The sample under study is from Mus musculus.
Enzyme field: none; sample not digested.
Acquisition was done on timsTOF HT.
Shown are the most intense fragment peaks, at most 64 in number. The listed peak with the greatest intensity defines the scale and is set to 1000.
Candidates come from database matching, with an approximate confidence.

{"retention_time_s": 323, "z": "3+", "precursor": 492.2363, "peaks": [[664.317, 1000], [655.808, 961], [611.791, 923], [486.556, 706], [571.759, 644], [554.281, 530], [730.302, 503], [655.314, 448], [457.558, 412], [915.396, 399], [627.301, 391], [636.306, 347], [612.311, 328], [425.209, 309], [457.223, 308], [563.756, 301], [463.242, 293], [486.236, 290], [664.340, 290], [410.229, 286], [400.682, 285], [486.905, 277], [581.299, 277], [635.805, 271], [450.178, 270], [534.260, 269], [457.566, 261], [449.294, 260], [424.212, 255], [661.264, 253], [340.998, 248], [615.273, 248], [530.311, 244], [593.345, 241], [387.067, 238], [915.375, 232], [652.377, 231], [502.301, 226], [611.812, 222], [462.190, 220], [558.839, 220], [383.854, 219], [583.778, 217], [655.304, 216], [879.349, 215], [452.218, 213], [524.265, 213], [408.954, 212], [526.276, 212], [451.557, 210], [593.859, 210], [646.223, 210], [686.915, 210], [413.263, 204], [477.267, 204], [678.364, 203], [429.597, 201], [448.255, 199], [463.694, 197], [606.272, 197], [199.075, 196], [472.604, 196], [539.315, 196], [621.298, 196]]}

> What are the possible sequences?
FGKVQGQDKHEDS
Conf.: very strong, 99%

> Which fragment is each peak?
486.236: prec-18^3 | 486.556: prec-17^3 | 571.759: y10^2 | 615.273: y5 | 635.805: y11^2 | 636.306: y11^2+i | 655.314: y12-18^2 | 655.808: y12-17^2 | 664.317: y12^2 | 730.302: y6 | 915.375: y8

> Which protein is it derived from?
Atypical kinase COQ8A, mitochondrial (Coq8a, Q60936), residues 55 to 67.

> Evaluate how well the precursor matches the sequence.
+1.5 ppm, based on a calculated m/z of 492.2355.